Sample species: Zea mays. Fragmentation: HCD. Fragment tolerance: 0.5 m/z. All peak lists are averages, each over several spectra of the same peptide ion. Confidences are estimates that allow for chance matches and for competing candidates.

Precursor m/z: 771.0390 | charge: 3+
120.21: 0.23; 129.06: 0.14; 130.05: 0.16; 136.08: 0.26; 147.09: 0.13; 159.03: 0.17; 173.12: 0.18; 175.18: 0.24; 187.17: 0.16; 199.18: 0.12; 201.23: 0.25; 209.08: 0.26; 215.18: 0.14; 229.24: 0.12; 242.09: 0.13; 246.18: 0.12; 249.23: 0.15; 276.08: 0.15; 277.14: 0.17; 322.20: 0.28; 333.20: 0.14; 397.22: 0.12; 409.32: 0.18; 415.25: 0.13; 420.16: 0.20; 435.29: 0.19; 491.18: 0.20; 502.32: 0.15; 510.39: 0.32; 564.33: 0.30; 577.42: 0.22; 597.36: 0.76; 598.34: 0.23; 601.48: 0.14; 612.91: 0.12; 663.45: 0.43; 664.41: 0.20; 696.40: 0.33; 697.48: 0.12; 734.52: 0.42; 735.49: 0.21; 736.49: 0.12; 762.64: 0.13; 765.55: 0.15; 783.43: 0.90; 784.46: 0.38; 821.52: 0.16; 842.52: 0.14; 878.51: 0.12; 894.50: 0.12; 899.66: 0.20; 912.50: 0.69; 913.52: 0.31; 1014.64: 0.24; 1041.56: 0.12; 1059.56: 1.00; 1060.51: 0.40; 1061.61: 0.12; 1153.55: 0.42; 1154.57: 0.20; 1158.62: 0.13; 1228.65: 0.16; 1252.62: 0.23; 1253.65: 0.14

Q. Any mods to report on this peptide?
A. Yes - carbamidomethylation on C10.

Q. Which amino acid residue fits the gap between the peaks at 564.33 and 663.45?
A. A difference of 99.12 is observed; it matches valine (V), residue mass 99.07.

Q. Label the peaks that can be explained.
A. {"y1 +R": 175.18, "y2 +A": 246.18, "y3 +Y": 409.32, "y4 +T": 510.39, "y5 +S": 597.36, "y6 +V": 696.40, "y7 +S": 783.43, "y8 +E": 912.50, "y9 +F": 1059.56, "y10 +V": 1158.62, "b2 +AH": 209.08, "b3 +I": 322.20, "b4 +L": 435.29, "b5 +E": 564.33, "b6 +V": 663.45, "b7 +A": 734.52, "b8 +S": 821.52, "b9 +G": 878.51, "b11 +C[+57.0215]D": 1153.55, "b11 2+": 577.42, "b12 +V": 1252.62, "y8-H2O": 894.50, "y9-H2O": 1041.56, "F immonium": 120.21, "Y immonium": 136.08, "y5 iso1": 598.34, "b6 iso1": 664.41, "y6 iso1": 697.48, "b7 iso1": 735.49, "y7 iso1": 784.46, "y8 iso1": 913.52, "y9 iso1": 1060.51, "b11 iso1": 1154.57, "b12 iso1": 1253.65}

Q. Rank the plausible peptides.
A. AHILEVASGC[+57.0215]DVFESVSTYAR
P(correct): 99%
Other contenders: none found

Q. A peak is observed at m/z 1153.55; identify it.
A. At m/z 1153.55: b11, corresponding to the first 11 residues (AHILEVASGCD), charge 1+.